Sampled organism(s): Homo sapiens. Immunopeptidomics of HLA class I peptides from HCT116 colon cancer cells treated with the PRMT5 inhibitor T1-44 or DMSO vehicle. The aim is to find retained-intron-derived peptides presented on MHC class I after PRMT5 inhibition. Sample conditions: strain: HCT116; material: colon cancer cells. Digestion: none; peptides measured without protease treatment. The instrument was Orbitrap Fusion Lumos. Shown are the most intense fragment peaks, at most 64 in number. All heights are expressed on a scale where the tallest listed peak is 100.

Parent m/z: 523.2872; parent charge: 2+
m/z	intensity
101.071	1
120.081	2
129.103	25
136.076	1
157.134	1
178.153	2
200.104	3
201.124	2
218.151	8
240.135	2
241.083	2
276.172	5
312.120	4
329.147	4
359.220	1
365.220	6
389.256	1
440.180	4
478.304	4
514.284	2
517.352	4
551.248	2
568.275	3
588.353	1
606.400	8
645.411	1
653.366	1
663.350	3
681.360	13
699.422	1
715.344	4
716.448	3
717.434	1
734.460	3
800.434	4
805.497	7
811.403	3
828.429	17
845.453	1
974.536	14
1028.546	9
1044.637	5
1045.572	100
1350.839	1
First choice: (-17.03)-QEAQKIFKA (prob. 99%)
Modifications: cyclisation to pyroglutamate on the N-terminus
Formula: C48H76N12O14
Theoretical neutral mass: 1044.5604 Da
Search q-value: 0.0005
From protein: AP-2 complex subunit alpha-1 (AP2A1, O95782)
Residues: 887-895
Protein's organism: Homo sapiens
Measured neutral mass: 1044.560 Da
Residues whose order the peaks leave open: Q1-E2, K8-A9
What each peak is: [(218.151, "y2"), (365.220, "y3"), (478.304, "y4"), (606.400, "y5"), (734.460, "y6"), (805.497, "y7"), (241.083, "b2"), (312.120, "b3"), (440.180, "b4"), (568.275, "b5"), (681.360, "b6"), (828.429, "b7"), (201.124, "y2-NH3"), (717.434, "y6-NH3"), (359.220, "y6-NH3^2+"), (551.248, "b5-NH3"), (663.350, "b6-H2O"), (811.403, "b7-NH3"), (653.366, "a6"), (800.434, "a7"), (514.284, "prec-H2O^2+"), (1045.572, "prec"), (329.147, "internal-EAQ"), (389.256, "internal-KIF"), (517.352, "internal-KIFK"), (101.071, "Q immonium"), (120.081, "F immonium")]